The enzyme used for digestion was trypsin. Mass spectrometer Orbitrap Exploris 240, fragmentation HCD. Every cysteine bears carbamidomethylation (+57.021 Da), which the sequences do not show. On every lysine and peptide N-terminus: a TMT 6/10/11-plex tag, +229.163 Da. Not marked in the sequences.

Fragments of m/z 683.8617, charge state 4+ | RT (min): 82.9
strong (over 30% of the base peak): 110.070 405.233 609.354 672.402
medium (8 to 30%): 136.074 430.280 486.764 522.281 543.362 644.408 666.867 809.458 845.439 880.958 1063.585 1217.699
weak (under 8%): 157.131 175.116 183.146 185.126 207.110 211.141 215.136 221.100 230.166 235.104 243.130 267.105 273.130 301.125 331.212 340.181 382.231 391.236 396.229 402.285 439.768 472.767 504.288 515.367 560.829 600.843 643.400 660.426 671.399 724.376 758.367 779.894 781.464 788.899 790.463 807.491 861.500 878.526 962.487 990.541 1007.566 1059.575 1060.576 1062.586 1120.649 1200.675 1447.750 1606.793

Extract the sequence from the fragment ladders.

For precursor m/z 683.8617 and charge 4+: neutral mass 2731.418 Da.

Reading from the C-terminal end, the y series starts at water plus a proton (19.018):
y1 175.116: +156.098 = R
y3 660.426: +485.310 = a gap that could be K(+229.16) + Q
y4 807.491: +147.065 = F
y5 878.526: +71.035 = A
y6 1007.566: +129.040 = E
y7 1120.649: +113.083 = L/I
y8 1217.699: +97.050 = P
y10 1447.750: +230.051 = a gap consistent with D + D
MH+ exceeds the last y ion by 1284.67, corresponding to an unresolved gap

b series, read from the N-terminus, beginning at a proton (1.007):
b1 331.212: +330.205 = T with the terminal +229.16
b2 430.280: +99.068 = V
b3 543.362: +113.082 = L/I
b4 672.402: +129.040 = E
b5 809.458: +137.056 = H

b 809.458 plus y 1447.750 differs from the neutral mass plus two protons by 476.22 = an unresolved gap

That gives TVLEH[476.22 Da][230.051 Da]PLEAF[485.310 Da]R; these steps do not settle the rest. L is written for L/I.

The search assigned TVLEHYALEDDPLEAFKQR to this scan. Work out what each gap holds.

YALE weighs 476.227, for the gap of 476.22.
DD weighs 230.054, for the gap of 230.051.
K[TMT6plex]Q weighs 485.316, for the gap of 485.310.
Its calculated mass is 2731.459 Da, and the precursor gives 2731.418.

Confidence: 99%
What each peak is: y_1+ = 175.12, y_3+ = 660.43, y_4+ = 807.49, y_5+ = 878.53, y_5++ = 439.77, y_6+ = 1007.57, y_6++ = 504.29, y_7+ = 1120.65, y_7++ = 560.83, y_8+ = 1217.70, y_8++ = 609.35, y_9++ = 666.87, y_10+ = 1447.75, y_10++ = 724.38, y_11++ = 788.90, y_12++ = 845.44, y_13++ = 880.96, y_14++ = 962.49, b_1+ = 331.21, b_2+ = 430.28, b_3+ = 543.36, b_4+ = 672.40, b_5+ = 809.46, b_5++ = 405.23, b_6++ = 486.76, b_7++ = 522.28, b_11++ = 758.37, y_3-NH3+ = 643.40, y_4-NH3+ = 790.46, y_5-NH3+ = 861.50, y_6-NH3+ = 990.54, y_8-NH3+ = 1200.68, y_8-NH3++ = 600.84, y_11-H2O++ = 779.89, b_5-H2O++ = 396.23, a_2+ = 402.29, a_3+ = 515.37, a_4+ = 644.41, a_5+ = 781.46, int AL-CO = 157.13, int PL-CO = 183.15, int AL = 185.13, int YA-CO = 207.11, int PL = 211.14, int LE-CO = 215.14, int YA = 235.10, int LE = 243.13, int EH = 267.11, int HY-CO = 273.13, int HY = 301.13, int PLE = 340.18, H immonium = 110.07, Y immonium = 136.07, tag ion = 230.17